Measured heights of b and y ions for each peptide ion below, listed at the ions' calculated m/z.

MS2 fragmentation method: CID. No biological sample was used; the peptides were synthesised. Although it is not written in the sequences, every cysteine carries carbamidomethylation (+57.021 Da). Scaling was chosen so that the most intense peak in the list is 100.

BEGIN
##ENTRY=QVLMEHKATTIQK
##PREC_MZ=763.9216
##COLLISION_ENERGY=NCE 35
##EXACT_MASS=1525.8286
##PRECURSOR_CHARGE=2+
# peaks
228.134 5 b2;
275.171 19 y2;
331.198 1 y6++;
341.218 18 b3;
369.684 3 b6++;
388.255 12 y3;
395.245 3 y7++;
463.775 21 y8++;
469.250 1 b8++;
472.259 4 b4;
489.303 29 y4;
528.296 2 y9++;
570.298 3 b10++;
590.351 36 y5;
593.816 10 y10++;
601.301 10 b5;
626.840 15 b11++;
650.358 100 y11++;
661.388 65 y6;
690.869 92 b12++;
738.360 22 b6;
789.483 43 y7;
866.455 23 b7;
926.542 78 y8;
937.492 24 b8;
1038.540 15 b9;
1055.584 45 y9;
1139.588 6 b10;
1186.625 44 y10;
1252.672 46 b11;
1299.709 36 y11;
1380.730 4 b12;
1398.777 2 y12
END

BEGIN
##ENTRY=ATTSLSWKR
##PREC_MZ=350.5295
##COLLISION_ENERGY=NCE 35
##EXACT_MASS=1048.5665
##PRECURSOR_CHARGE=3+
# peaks
152.111 1 y2++;
173.092 9 b2;
175.119 1 y1;
245.150 1 y3++;
361.172 1 b4;
388.724 8 y6++;
439.248 100 y7++;
474.256 1 b5;
489.772 10 y8++;
561.288 1 b6;
576.325 1 y4;
689.409 1 y5;
747.367 1 b7;
776.441 1 y6;
877.489 1 y7
END

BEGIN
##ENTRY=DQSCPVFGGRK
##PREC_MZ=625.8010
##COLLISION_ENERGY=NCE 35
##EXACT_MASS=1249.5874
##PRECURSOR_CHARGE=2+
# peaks
244.093 23 b2;
303.214 1 y2;
331.125 4 b3;
332.200 1 y6++;
360.235 2 y3;
380.727 6 y7++;
417.257 16 y4;
460.742 10 y8++;
491.155 4 b4;
504.258 31 y9++;
552.748 3 b10++;
564.325 24 y5;
568.287 100 y10++;
588.208 1 b5;
663.394 3 y6;
687.277 3 b6;
760.446 78 y7;
834.345 4 b7;
891.367 1 b8;
920.477 14 y8;
948.388 1 b9;
1007.509 38 y9;
1104.489 10 b10;
1135.568 1 y10
END

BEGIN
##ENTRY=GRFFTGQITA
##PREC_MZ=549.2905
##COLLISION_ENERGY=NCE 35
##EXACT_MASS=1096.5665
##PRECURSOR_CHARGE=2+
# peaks
191.103 16 y2;
214.130 1 b2;
304.187 4 y3;
305.161 1 b5++;
361.198 1 b3;
397.701 1 b7++;
432.245 1 y4;
454.243 13 b8++;
489.267 4 y5;
504.767 100 b9++;
508.267 4 b4;
590.314 4 y6;
609.314 5 b5;
666.336 1 b6;
737.383 1 y7;
794.394 11 b7;
884.451 2 y8;
907.478 40 b8;
1008.526 1 b9
END

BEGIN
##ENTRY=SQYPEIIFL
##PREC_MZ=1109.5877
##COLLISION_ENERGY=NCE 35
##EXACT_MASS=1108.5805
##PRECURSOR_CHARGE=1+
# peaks
379.161 2 b3;
392.254 1 y3;
476.214 1 b4;
505.338 1 y4;
605.257 7 b5;
634.381 1 y5;
718.341 39 b6;
731.434 45 y6;
831.425 100 b7;
894.497 23 y7;
978.493 69 b8;
1022.556 1 y8
END

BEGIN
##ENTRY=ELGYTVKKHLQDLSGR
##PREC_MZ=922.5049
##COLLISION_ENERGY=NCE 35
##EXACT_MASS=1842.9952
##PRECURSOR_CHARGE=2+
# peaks
300.155 1 b3;
319.172 5 y3;
432.257 70 y4;
460.266 1 b8++;
463.219 3 b4;
463.246 3 y8++;
527.294 2 y9++;
547.283 18 y5;
564.266 4 b5;
591.341 12 y10++;
640.875 7 y11++;
649.367 1 b11++;
663.335 8 b6;
675.342 22 y6;
691.399 16 y12++;
763.422 2 b13++;
772.931 11 y13++;
788.426 42 y7;
791.430 6 b7;
801.442 35 y14++;
806.938 1 b14++;
835.449 3 b15++;
857.984 40 y15++;
925.485 15 y8;
1053.580 100 y9;
1056.584 3 b9;
1169.668 9 b10;
1181.675 52 y10;
1280.743 18 y11;
1297.726 7 b11;
1381.791 12 y12;
1412.753 31 b12;
1525.837 3 b13;
1544.854 1 y13;
1601.876 2 y14;
1612.869 1 b14;
1669.891 3 b15
END

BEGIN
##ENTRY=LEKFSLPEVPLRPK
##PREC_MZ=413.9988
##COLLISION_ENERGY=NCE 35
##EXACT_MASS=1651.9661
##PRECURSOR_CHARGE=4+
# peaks
122.586 1 y2++;
134.094 1 y3+++;
147.113 1 y1;
186.118 1 b3++;
204.139 1 y5+++;
237.162 1 y6+++;
243.134 3 b2;
244.166 1 y2;
257.179 1 y4++;
259.652 1 b4++;
280.176 1 y7+++;
303.168 1 b5++;
305.705 7 y5++;
312.527 79 y8+++;
355.240 6 y6++;
359.710 20 b6++;
371.229 1 b3;
379.233 1 y10+++;
400.267 2 y3;
419.761 1 y7++;
428.255 1 y11+++;
468.287 100 y8++;
470.954 7 y12+++;
472.758 5 b8++;
513.968 7 y13+++;
518.297 1 b4;
522.292 1 b9++;
524.829 1 y9++;
568.345 1 y10++;
570.819 1 b10++;
605.329 4 b5;
610.404 9 y5;
627.361 1 b11++;
641.880 3 y11++;
705.411 1 b12++;
705.927 1 y12++;
709.472 3 y6;
718.413 11 b6;
815.466 1 b7;
838.515 1 y7;
944.509 1 b8;
1043.577 1 b9
END

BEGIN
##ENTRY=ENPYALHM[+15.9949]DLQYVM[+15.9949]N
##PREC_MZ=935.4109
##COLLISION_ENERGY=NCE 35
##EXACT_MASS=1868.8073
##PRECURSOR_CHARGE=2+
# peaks
280.096 19 y2;
379.165 15 y3;
413.198 1 b7++;
504.209 2 b4;
542.228 32 y4;
544.229 2 b9++;
575.246 2 b5;
591.750 3 y9++;
664.801 5 b11++;
670.286 21 y5;
688.330 12 b6;
746.332 26 b12++;
765.342 2 y12++;
783.371 9 y6;
795.867 38 b13++;
813.868 74 y13++;
825.389 7 b7;
869.384 100 b14++;
870.890 12 y14++;
898.398 8 y7;
972.424 3 b8;
1045.433 5 y8;
1087.451 9 b9;
1182.492 24 y9;
1200.535 39 b10;
1295.576 8 y10;
1328.594 75 b11;
1366.613 11 y11;
1491.657 41 b12;
1529.676 1 y12;
1590.726 72 b13;
1626.729 1 y13
END

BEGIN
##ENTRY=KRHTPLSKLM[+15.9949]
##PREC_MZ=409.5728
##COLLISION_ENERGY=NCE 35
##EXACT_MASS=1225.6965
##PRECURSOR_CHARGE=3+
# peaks
143.105 1 b2++;
166.053 5 y1;
204.120 1 y3++;
211.635 5 b3++;
262.159 18 b4++;
279.137 5 y2;
285.203 4 b2;
304.178 1 y5++;
310.685 3 b5++;
352.704 100 y6++;
367.227 11 b6++;
403.228 1 y7++;
407.232 1 y3;
410.743 1 b7++;
422.262 7 b3;
471.758 1 y8++;
474.791 4 b8++;
494.264 29 y4;
523.310 20 b4;
531.333 9 b9++;
549.808 5 y9++;
607.348 13 y5;
620.363 1 b5;
704.401 23 y6;
733.447 1 b6;
805.449 1 y7;
820.479 1 b7;
942.508 1 y8
END

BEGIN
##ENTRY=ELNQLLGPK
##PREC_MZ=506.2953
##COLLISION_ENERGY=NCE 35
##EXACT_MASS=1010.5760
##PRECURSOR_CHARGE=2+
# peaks
147.113 1 y1;
243.134 7 b2;
244.166 8 y2;
301.187 100 y3;
328.211 1 y6++;
357.177 2 b3;
385.232 20 y7++;
414.271 25 y4;
441.774 1 y8++;
485.235 1 b4;
527.355 26 y5;
598.320 1 b5;
655.414 11 y6;
711.404 7 b6;
768.425 1 b7;
769.457 18 y7;
865.478 1 b8;
882.541 1 y8
END

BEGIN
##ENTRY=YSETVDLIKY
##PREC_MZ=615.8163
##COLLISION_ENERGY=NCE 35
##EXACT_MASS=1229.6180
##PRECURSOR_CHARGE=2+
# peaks
182.081 14 y1;
251.103 20 b2;
310.176 100 y2;
326.189 1 y5++;
380.145 6 b3;
423.260 19 y3;
426.247 1 y7++;
481.193 10 b4;
490.769 2 y8++;
525.279 26 b9++;
534.285 2 y9++;
536.344 16 y4;
580.261 18 b5;
651.371 52 y5;
695.288 12 b6;
750.440 26 y6;
808.372 15 b7;
851.487 42 y7;
921.456 82 b8;
980.530 54 y8;
1049.551 43 b9;
1067.562 14 y9
END

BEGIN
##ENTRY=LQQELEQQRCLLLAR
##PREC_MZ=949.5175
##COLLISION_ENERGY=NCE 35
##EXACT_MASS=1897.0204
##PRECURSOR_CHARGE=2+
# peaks
359.240 10 y3;
370.208 6 b3;
451.274 1 y7++;
472.324 12 y4;
499.251 6 b4;
515.303 3 y8++;
577.302 3 b9++;
579.332 60 y9++;
585.408 18 y5;
612.335 6 b5;
643.854 6 y10++;
657.317 8 b10++;
700.396 100 y11++;
713.859 9 b11++;
741.378 6 b6;
745.439 39 y6;
764.917 7 y12++;
770.401 8 b12++;
826.943 2 b13++;
862.462 2 b14++;
869.436 6 b7;
892.975 10 y14++;
901.540 7 y7;
997.495 4 b8;
1029.599 4 y8;
1153.596 21 b9;
1157.657 10 y9;
1286.700 5 y10;
1313.627 6 b10;
1399.784 5 y11;
1426.711 13 b11;
1528.826 1 y12;
1539.795 21 b12;
1652.879 12 b13;
1656.885 1 y13;
1723.916 44 b14
END

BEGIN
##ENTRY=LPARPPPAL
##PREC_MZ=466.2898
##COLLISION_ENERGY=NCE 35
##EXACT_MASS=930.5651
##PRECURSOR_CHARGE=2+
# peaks
132.102 1 y1;
203.139 1 y2;
211.144 4 b2;
268.171 1 b5++;
282.181 1 b3;
300.192 3 y3;
316.698 5 b6++;
361.221 1 y7++;
365.224 13 b7++;
397.245 3 y4;
400.742 32 b8++;
409.748 100 y8++;
438.282 39 b4;
494.297 34 y5;
535.335 2 b5;
632.388 2 b6;
650.398 3 y6;
721.436 17 y7;
729.441 1 b7;
800.478 12 b8;
818.488 7 y8
END